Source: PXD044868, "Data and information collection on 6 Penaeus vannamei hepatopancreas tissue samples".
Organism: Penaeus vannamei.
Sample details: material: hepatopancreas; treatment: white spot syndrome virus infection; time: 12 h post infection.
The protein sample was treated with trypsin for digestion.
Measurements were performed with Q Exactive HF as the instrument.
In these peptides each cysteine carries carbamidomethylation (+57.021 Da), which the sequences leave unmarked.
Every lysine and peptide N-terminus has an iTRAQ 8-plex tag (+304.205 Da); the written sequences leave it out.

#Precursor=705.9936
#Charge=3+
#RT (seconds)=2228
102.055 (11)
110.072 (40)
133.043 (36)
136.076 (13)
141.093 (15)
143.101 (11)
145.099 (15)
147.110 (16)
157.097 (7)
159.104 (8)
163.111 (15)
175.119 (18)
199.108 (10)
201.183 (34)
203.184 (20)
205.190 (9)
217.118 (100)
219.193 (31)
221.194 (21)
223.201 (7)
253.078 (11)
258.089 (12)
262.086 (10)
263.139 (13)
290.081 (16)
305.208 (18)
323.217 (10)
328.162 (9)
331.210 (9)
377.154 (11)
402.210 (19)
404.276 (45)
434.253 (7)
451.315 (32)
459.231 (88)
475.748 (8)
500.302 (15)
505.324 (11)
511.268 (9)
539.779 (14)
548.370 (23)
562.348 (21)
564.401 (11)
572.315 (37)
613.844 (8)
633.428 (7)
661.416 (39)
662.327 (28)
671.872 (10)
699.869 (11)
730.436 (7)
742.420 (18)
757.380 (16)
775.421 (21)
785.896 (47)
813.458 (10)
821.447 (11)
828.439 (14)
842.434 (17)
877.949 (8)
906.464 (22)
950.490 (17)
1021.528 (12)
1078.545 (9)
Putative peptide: VTGVCEAGATCITDCPT
Estimated probability: 99%
PTMs: only the fixed ones
Molecular formula: C78[13C]7H142N23[15N]O32S3
Monoisotopic mass: 2114.9589 Da
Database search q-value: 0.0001
Source protein: Peritrophin-44-like protein (C7M84_008578, A0A423T995)
Residues: 203-219
Organism: Penaeus vannamei
Neutral mass: 2114.959 Da
Peptide ends: one end was not made by the enzyme
Matched peaks: 217.118 -> y(2), 404.276 -> b(1), 505.324 -> b(2), 562.348 -> b(3), 661.416 -> b(4), 821.447 -> b(5), 950.490 -> b(6), 1021.528 -> b(7), 1078.545 -> b(8), 102.055 -> y(1)-H2O, 199.108 -> y(2)-H2O, 133.043 -> imm(C(cam))